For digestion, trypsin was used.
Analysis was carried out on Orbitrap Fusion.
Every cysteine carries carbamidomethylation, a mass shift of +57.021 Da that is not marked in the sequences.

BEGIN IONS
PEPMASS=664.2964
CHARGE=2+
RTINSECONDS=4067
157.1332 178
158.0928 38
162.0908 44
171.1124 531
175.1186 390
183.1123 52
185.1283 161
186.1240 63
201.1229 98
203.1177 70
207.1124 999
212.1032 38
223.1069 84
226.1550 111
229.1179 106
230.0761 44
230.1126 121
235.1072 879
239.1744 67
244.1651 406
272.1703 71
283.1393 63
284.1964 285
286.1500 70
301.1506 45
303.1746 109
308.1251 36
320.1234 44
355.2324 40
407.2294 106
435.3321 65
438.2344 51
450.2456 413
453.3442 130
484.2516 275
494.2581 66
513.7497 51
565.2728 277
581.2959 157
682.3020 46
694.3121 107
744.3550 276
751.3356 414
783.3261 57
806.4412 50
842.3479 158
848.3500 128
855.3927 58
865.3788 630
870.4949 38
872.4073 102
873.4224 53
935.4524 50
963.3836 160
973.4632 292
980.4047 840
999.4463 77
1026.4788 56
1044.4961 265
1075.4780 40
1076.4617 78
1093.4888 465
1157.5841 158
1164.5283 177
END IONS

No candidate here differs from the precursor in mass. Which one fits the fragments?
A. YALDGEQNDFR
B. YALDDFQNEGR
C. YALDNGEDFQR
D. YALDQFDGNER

Chosen: C (YALDNGEDFQR).

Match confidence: confident
Interpreted peaks: 157.13 is int(AL-CO); 158.09 is y1-NH3; 175.12 is y1; 185.13 is int(AL); 201.12 is int(LD-CO); 207.11 is a2; 229.12 is int(LD); 230.08 is int(DN); 235.11 is b2; 286.15 is y2-NH3; 303.17 is y2; 450.25 is y3; 565.27 is y4; 694.31 is y5; 751.34 is y6; 848.35 is y7-NH3; 865.38 is y7; 963.38 is y8-NH3; 980.40 is y8; 1075.48 is y9-H2O; 1076.46 is y9-NH3; 1093.49 is y9; 1164.53 is y10